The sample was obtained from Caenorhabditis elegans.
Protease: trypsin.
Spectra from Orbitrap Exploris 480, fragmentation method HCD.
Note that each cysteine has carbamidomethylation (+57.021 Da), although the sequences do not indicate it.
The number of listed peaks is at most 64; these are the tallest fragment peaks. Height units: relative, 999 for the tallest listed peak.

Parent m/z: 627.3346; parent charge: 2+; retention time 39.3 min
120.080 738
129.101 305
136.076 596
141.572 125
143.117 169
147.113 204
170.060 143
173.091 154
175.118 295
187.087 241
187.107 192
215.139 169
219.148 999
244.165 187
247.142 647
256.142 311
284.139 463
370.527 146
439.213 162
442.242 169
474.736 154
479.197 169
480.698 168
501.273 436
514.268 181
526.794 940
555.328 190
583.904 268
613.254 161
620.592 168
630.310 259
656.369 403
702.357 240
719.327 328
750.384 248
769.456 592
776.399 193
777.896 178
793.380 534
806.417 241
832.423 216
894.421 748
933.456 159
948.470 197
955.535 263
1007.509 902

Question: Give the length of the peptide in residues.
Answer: Residues: 11.

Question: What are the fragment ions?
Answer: 120.080 (immonium F); 136.076 (immonium Y); 175.118 (y1); 215.139 (int(LT)); 219.148 (a2); 247.142 (b2); 501.273 (y5); 630.310 (y6); 793.380 (y7); 832.423 (b7-18); 894.421 (y8); 1007.509 (y9)

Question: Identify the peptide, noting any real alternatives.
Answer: FVLTYEPASAR (prob. 90%)

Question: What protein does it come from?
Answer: Choline/carnitine acyltransferase domain-containing protein (cpt-6, Q23066), residues 566 to 576.

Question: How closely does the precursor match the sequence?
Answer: The calculated m/z equals 627.3299; accordingly, the error equals +7.5 ppm.

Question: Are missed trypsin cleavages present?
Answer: Zero missed sites.